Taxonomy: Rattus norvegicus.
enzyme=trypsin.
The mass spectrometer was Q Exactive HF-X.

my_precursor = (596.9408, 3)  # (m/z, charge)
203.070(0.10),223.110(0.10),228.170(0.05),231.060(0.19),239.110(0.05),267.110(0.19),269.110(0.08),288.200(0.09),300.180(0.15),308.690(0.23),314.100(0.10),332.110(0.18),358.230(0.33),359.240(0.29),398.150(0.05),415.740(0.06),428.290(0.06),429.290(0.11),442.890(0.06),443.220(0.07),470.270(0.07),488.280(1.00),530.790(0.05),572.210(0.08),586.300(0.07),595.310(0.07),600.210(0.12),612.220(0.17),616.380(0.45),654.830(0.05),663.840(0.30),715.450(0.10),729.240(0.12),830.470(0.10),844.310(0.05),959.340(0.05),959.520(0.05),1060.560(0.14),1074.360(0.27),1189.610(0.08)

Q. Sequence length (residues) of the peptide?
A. A total of 15 residues.

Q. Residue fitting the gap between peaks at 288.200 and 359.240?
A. Peak-to-peak difference 71.040; matches alanine (A), residue mass 71.037.

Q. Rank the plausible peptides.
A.
1. DDTMHETEDVKEAIR - 99%

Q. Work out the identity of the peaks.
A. 203.070 [a2], 228.170 [VK internal], 231.060 [b2], 267.110 [HE internal], 288.200 [y2], 300.180 [y5-NH3++], 308.690 [y5++], 314.100 [b3-H2O], 332.110 [b3], 358.230 [y6++], 359.240 [y3], 398.150 [MHE internal], 415.740 [y7++], 470.270 [y4-H2O], 488.280 [y4], 530.790 [y9++], 572.210 [a5], 586.300 [y10-H2O++], 595.310 [y10++], 600.210 [b5], 616.380 [y5], 654.830 [y11-H2O++], 663.840 [y11++], 715.450 [y6], 729.240 [b6], 830.470 [y7], 959.340 [b8], 959.520 [y8], 1060.560 [y9], 1074.360 [b9], 1189.610 [y10]

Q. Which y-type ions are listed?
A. y2, y3, y4, y5, y6, y7, y8, y9, y10 and y11.

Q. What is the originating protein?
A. Cytochrome b-c1 complex subunit 7 (Uqcrb, K3W4V0), residues 35 to 49; the same sequence is also encoded elsewhere (other genes: 1).